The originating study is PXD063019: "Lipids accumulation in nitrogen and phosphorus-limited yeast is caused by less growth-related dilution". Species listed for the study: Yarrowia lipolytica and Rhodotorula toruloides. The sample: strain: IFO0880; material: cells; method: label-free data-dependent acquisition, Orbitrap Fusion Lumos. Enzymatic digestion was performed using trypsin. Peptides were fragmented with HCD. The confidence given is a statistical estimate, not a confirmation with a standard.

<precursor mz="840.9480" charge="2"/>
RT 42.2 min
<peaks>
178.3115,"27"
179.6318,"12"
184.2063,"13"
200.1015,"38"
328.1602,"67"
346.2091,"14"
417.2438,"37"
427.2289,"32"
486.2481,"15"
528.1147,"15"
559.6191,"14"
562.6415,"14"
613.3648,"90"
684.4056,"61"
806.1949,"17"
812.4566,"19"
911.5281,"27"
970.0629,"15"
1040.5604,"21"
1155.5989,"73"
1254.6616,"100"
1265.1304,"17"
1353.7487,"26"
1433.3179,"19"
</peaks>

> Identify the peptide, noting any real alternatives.
  AQQVVDEQVAPVAAAGK [0.99]

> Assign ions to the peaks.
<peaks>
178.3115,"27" ?
179.6318,"12" ?
184.2063,"13" ?
200.1015,"38" b2
328.1602,"67" b3
346.2091,"14" y4
417.2438,"37" y5
427.2289,"32" b4
486.2481,"15" ?
528.1147,"15" ?
559.6191,"14" ?
562.6415,"14" ?
613.3648,"90" y7
684.4056,"61" y8
806.1949,"17" ?
812.4566,"19" ?
911.5281,"27" y10
970.0629,"15" ?
1040.5604,"21" y11
1155.5989,"73" y12
1254.6616,"100" y13
1265.1304,"17" ?
1353.7487,"26" y14
1433.3179,"19" ?
</peaks>

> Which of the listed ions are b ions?
b2, b3 and b4.

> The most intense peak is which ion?
That peak, m/z 1254.6616, is y13: the last 13 residues (VDEQVAPVAAAGK), charge 1+.